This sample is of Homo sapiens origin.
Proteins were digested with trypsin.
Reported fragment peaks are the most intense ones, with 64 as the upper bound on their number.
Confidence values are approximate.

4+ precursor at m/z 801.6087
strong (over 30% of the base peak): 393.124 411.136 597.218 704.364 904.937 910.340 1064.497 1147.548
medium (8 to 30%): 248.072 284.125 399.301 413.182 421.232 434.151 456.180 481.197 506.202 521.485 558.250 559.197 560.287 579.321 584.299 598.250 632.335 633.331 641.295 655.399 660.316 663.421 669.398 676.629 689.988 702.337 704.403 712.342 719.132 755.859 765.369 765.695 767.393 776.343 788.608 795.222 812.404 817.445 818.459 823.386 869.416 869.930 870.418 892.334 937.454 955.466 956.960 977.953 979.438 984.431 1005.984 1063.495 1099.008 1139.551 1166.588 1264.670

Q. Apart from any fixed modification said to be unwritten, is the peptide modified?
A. The answer is yes: carbamidomethylation on C3, deamidation on N10 and carbamidomethylation on C17.

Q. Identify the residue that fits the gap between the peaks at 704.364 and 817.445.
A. Subtraction gives 113.081, which matches the residue mass of leucine or isoleucine (L/I) (113.084).

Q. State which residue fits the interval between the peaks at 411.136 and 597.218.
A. Spacing 186.082 -> tryptophan (W), residue mass 186.079.

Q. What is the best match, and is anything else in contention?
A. YSC[Carbamidomethyl]WPDTPAN[Deamidated]TTANISC[Carbamidomethyl]PWYLPWHHK (secure)

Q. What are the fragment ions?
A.
704.364  y5
411.136  b3
597.218  b4
910.340  b7
393.124  b3-H2O
1147.548  y19 2+
904.937  y14 2+
817.445  y6
632.335  y9 2+
755.859  y11 2+
869.416  y13 2+
812.404  y12 2+
248.072  internal SC[Carbamidomethyl]
712.342  y10 2+
765.369  y19 3+
434.151  internal SC[Carbamidomethyl]W
1166.588  y8
559.197  internal C[Carbamidomethyl]WPD
892.334  b7-H2O
1063.495  y17 2+
421.232  y3
560.287  internal PWYL
955.466  y15 2+
1099.008  y18 2+
1005.984  y16 2+
284.125  internal PAN[Deamidated]

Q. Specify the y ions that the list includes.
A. y3, y5, y6, y8, y9, y10, y11, y12, y13, y14, y15, y16, y17, y18 and y19.

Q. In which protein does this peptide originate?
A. Glucagon receptor (GCGR, P47871), residues 65 to 90.

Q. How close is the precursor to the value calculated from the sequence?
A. Calculated m/z 801.6089 implies an error of -0.3 ppm.

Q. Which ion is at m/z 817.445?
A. For m/z 817.445, the assignment is y6: the last 6 residues (LPWHHK), charge 1+.